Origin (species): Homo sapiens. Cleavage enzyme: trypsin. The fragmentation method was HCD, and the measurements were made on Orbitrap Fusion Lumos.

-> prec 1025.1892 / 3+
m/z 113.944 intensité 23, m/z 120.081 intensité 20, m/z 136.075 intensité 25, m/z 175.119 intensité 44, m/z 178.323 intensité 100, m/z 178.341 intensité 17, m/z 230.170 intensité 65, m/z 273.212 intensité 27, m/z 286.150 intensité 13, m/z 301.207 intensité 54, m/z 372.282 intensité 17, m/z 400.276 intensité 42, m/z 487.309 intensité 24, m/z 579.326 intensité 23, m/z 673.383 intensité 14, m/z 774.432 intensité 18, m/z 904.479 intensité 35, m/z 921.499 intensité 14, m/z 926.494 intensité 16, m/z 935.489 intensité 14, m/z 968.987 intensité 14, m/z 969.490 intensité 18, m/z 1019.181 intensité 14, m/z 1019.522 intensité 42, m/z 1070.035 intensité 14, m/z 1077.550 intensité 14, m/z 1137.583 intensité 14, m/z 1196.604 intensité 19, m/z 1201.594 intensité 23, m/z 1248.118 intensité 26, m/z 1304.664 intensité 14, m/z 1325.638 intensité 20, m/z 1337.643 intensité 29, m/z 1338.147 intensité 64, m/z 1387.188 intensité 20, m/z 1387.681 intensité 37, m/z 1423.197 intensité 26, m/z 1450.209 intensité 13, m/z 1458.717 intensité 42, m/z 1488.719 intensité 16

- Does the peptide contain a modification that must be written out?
  Yes - a TMT 6/10/11-plex tag on the N-terminus.

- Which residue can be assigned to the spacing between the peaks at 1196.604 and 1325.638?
  The residue matching the gap of 129.034 is glutamate (E), residue mass 129.043.

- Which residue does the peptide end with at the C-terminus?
  R, that is, arginine.

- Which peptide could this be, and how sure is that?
  [TMT6plex]-AVSWTFSEENVIREFNLNELYQR [confident, 99%]

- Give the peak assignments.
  {"immonium F": 120.081, "immonium Y": 136.075, "y1": 175.119, "whole tag": 230.170, "a1": 273.212, "y2-NH3": 286.150, "b1": 301.207, "a2": 372.282, "b2": 400.276, "b3": 487.309, "y4": 579.326, "b4": 673.383, "b5": 774.432, "y14 2+": 904.479, "b6": 921.499, "y7": 935.489, "y15 2+": 968.987, "y15 2+ iso1": 969.490, "precursor-H2O 3+": 1019.181, "precursor-NH3 3+": 1019.522, "b16 2+": 1070.035, "b8": 1137.583, "y9": 1196.604, "b19 2+": 1248.118, "b20 2+": 1304.664, "y10": 1325.638, "y21 2+": 1337.643, "y21 2+ iso1": 1338.147, "y22 2+": 1387.188, "y22 2+ iso1": 1387.681, "b22 2+": 1450.209}

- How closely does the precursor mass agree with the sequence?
  From the calculated m/z, 1025.1909, an error of -1.6 ppm follows.

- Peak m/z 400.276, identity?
  For m/z 400.276, the assignment is b2: the first 2 residues (AV), charge 1+.